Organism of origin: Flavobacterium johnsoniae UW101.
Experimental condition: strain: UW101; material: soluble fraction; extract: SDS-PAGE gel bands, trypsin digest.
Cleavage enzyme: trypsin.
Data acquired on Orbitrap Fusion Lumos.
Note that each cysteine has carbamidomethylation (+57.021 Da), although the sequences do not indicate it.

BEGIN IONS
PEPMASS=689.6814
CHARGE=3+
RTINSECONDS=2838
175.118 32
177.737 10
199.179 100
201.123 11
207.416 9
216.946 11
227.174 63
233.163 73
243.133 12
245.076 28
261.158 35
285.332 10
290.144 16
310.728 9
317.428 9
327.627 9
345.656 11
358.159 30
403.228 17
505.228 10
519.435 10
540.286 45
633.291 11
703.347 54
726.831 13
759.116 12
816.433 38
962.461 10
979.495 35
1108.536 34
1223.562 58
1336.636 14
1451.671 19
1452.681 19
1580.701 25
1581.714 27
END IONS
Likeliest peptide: ILFIEDLDEYLYHIDR
Posterior probability: 99%
Mods: none
Molecular formula: C97H143N21O29
Intensity explained: 86%
Backbone bonds with an ion: 13 of 15
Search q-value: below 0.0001
Protein match: Peptidase U61, LD-carboxypeptidase A (Fjoh_1218, A5FKL7)
Location: 197-212
Taxon: Flavobacterium johnsoniae
Order taken from the database: F3-I4
Ions assigned:
175.118  y1
199.179  a2
227.174  b2
233.163  int. LF-CO
243.133  int. IE
245.076  int. ED
261.158  int. LF
290.144  y2
358.159  int. IED
403.228  y3
505.228  int. FIED
540.286  y4
703.347  y5
816.433  y6
962.461  y7-NH3
979.495  y7
1108.536  y8
1223.562  y9
1336.636  y10
1451.671  y11
1452.681  y11 isotope
1580.701  y12
1581.714  y12 isotope